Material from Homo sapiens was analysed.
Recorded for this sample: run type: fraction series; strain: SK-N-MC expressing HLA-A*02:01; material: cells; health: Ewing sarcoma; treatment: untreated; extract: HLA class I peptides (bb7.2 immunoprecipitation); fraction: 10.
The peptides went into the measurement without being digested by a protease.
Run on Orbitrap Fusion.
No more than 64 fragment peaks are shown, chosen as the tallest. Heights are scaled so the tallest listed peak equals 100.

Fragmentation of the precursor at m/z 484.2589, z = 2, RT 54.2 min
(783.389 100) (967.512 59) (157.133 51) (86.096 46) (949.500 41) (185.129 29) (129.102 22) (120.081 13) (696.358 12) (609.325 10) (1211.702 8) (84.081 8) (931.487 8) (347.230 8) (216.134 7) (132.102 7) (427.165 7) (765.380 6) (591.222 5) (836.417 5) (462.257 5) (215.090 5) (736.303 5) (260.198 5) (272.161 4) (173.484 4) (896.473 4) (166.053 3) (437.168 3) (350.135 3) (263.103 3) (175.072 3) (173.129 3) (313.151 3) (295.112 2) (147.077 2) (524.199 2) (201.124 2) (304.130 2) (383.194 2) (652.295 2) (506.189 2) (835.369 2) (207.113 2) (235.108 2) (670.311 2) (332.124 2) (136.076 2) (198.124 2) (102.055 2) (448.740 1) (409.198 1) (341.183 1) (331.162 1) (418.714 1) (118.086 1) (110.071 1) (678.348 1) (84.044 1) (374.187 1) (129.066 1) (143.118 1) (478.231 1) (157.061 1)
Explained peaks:
132.102,y1 +L
260.198,y2 +K
347.230,y3 +S
462.257,y4 +D
609.325,y5 +F
696.358,y6 +S
783.389,y7 +S
896.473,y8 +L
448.740,y8^2
185.129,b2 +AL
272.161,b3 +S
836.417,b8
418.714,b8^2
678.348,y6-H2O
765.380,y7-H2O
383.194,y7-H2O^2
341.183,b4-H2O
157.133,a2
967.512,precursor
147.077,internal-SS-CO
157.061,internal-SS-H2O
173.129,internal-LS-CO
175.072,internal-SS
198.124,internal-SK-H2O
201.124,internal-LS
207.113,internal-SF-CO
216.134,internal-SK
235.108,internal-SF
263.103,internal-FD
313.151,internal-DSK-H2O
331.162,internal-DSK
332.124,internal-SFD-H2O
350.135,internal-SFD
437.168,internal-SSFD
478.231,internal-FDSK
84.081,imm. K-NH3
86.096,imm. L/I
120.081,imm. F
Proposed peptides:
1. ALSSFDSKL, confident
Modifications: none | Chemical formula: C43H70N10O15 | Precursor error: +1.1 ppm | Share of listed intensity explained: 75% | Bond coverage: 8 of 8 | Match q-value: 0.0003 | Source protein: Tubby protein homolog (TUB, P50607) | Protein positions: 495-503 | Protein's organism: Homo sapiens | Order not shown by the fragments: none